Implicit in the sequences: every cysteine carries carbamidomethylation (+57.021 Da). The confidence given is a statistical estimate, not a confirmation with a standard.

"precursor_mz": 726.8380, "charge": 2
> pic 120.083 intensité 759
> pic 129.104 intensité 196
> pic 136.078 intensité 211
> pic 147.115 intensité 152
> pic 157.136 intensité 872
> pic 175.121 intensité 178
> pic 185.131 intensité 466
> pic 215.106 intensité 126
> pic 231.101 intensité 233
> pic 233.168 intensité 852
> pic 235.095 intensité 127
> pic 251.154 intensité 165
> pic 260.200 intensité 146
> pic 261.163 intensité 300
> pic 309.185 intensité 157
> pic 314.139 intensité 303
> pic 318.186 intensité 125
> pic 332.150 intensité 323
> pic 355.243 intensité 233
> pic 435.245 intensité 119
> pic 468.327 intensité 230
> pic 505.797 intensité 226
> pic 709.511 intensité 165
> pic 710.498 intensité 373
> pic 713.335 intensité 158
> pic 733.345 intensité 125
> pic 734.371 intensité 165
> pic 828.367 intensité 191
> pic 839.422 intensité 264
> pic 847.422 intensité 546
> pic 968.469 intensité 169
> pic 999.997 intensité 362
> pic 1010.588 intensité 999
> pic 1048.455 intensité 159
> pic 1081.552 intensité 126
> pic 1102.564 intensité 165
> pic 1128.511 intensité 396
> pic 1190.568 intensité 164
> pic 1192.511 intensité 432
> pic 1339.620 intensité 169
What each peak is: 175.121 (y1+ +R); 435.245 (y3+ +LM[Oxidation]); 713.335 (y5+ +YD); 828.367 (y6+ +D); 1048.455 (y8+ +GY); 1192.511 (y10+ +GS); 261.163 (b2+ +IF); 318.186 (b3+ +G); 1128.511 (y10-CH4SO+); 233.168 (a2+); 120.083 (imm(F)); 136.078 (imm(Y))
Best hit: IFGSGYDYDLM[Oxidation]R, almost certain
Elemental formula: C65H93N15O21S | Matched intensity: 33% | Bonds covered: 7 of 11 | Taxon: Brochothrix thermosphacta

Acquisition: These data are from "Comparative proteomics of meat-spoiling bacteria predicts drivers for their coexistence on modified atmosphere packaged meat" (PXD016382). Conditions of this sample: material: bacterial cells; medium: meat simulation medium; time: exponential growth phase. For digestion, trypsin was used. Fragmentation by HCD; spectra measured on Q Exactive HF-X.